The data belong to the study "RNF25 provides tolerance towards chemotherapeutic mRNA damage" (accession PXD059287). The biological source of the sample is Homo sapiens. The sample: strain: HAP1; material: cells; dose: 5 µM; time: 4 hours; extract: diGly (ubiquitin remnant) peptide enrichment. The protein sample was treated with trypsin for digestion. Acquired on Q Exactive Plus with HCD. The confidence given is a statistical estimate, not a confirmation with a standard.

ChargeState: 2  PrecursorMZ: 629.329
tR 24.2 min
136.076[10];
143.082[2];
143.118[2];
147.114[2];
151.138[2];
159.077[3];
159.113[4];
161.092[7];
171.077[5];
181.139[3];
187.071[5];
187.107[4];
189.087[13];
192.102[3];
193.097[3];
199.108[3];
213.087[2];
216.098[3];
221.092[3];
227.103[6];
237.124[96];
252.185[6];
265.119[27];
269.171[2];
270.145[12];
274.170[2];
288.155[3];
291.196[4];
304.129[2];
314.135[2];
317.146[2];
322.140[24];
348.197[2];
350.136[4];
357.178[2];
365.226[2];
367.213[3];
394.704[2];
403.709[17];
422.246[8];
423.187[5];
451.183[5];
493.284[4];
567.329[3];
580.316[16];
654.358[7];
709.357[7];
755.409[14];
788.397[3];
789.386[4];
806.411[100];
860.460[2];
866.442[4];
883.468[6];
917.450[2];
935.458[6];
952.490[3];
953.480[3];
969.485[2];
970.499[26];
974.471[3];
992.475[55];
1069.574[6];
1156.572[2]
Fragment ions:
151.138 y1 +K[+4.0251]
252.185 y2 +T
367.213 y3 +D
567.329 y5 +SL
654.358 y6 +S
755.409 y7 +T
883.468 y8 +Q
970.499 y9 +S
1069.574 y10 +V
189.087 b2 +TS
288.155 b3 +V
866.442 y8-NH3
952.490 y9-H2O
953.480 y9-NH3
171.077 b2-H2O
270.145 b3-H2O
357.178 b4-H2O
161.092 a2
317.146 int. SQT
Best hit: TSVSQTSSLDTK[+4.0251] [0.99]
Theoretical neutral mass: 1256.6398 Da
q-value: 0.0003
Organism: Homo sapiens
Neutral mass: 1256.643 Da
Order taken from the database: T1-S2, S8-L9